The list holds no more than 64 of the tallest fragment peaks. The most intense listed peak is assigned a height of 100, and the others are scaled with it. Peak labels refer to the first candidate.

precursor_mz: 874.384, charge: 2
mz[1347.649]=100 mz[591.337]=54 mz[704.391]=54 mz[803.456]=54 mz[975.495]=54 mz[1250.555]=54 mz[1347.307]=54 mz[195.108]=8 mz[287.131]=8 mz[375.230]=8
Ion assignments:
375.23 → y3
704.39 → y6
803.46 → y7
975.50 → y9
1250.56 → y11
Best hit: NNGDPC(cam)DGDVLTDVTR [highly likely]
Molecular formula: C68H110N22O30S | Explained intensity: 50% | Backbone bonds with an ion: 5 of 15 | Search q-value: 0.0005 | Precursor neutral mass: 1746.753 Da | Order taken from the database: N1-P5, C6-D7, G8-D9, L11-D13, V14-R16

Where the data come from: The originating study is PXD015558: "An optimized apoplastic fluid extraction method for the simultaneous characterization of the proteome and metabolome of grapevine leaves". Organism of origin: Vitis vinifera. Recorded for this sample: material: leaf apoplastic fluid; extract: apoplastic proteins, methanol/ammonium acetate precipitated, in-gel trypsin digest. The protein sample was treated with trypsin for digestion. Data were collected on TripleTOF 6600.